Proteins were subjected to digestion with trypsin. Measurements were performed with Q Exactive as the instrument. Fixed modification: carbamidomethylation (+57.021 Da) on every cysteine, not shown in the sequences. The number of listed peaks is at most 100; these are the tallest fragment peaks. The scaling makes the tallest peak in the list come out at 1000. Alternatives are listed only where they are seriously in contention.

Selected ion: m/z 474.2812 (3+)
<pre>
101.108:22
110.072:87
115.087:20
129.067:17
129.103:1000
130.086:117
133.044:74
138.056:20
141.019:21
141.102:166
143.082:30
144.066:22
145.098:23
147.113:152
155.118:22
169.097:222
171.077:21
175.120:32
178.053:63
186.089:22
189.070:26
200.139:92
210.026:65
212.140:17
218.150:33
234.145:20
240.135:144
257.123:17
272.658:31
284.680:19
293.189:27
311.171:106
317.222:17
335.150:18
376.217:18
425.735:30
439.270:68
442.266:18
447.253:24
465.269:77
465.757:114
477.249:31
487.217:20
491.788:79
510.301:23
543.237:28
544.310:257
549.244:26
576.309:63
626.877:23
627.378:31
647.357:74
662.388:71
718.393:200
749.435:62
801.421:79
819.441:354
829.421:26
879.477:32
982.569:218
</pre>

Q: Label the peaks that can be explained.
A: 101.108 = Imm-K; 129.103 = y1-H2O; 130.086 = y1-NH3; 141.102 = a2; 147.113 = y1; 169.097 = b2; 212.140 = a3; 234.145 = y2; 240.135 = b3; 272.658 = y6^2; 311.171 = b4; 376.217 = y4; 439.270 = b5; 447.253 = y5; 491.788 = y11^2; 544.310 = y6; 626.877 = y14^2; 627.378 = y14^2 iso1; 662.388 = y15^2; 749.435 = b9; 982.569 = y11

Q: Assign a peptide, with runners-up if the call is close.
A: {"PAAAKPAAAKPAAASK": "99%"}

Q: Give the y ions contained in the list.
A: y1, y2, y4, y5, y6, y11, y14 and y15.